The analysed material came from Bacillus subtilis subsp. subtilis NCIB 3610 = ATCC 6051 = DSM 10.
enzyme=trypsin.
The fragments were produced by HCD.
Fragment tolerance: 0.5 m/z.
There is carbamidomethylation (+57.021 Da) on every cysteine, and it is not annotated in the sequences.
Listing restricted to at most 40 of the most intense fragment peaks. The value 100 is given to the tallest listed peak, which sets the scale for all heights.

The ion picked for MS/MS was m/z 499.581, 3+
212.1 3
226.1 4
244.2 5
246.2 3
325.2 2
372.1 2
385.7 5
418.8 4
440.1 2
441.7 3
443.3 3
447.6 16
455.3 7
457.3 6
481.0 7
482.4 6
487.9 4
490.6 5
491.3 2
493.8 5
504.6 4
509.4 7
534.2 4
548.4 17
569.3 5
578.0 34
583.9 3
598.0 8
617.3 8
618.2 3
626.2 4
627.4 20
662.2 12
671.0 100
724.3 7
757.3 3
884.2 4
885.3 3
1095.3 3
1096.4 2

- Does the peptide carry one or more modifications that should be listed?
  The answer is no.

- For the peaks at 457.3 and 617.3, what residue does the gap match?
  Between the peaks lies a gap of 160.0, matching cysteine (C) with carbamidomethylation, for which the residue mass is 160.0.

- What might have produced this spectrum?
  GVSVHREDCPNVK
Reliability: 99%
Competing matches: none found

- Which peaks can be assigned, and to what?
  y(11)^2 (671.0), y(9)^2 (578.0), y(10)^2 (627.4), y(11)^3 (447.6), y(11)-H2O^2 or y(11)-NH3^2 (662.2), y(5) (617.3), y(8)^2 (509.4), y(4) (457.3), b(3) (244.2), precursor-H2O^3 (493.8), b(3)-H2O (226.1), y(2) (246.2), y(5)+i (618.2), b(4)-H2O (325.2)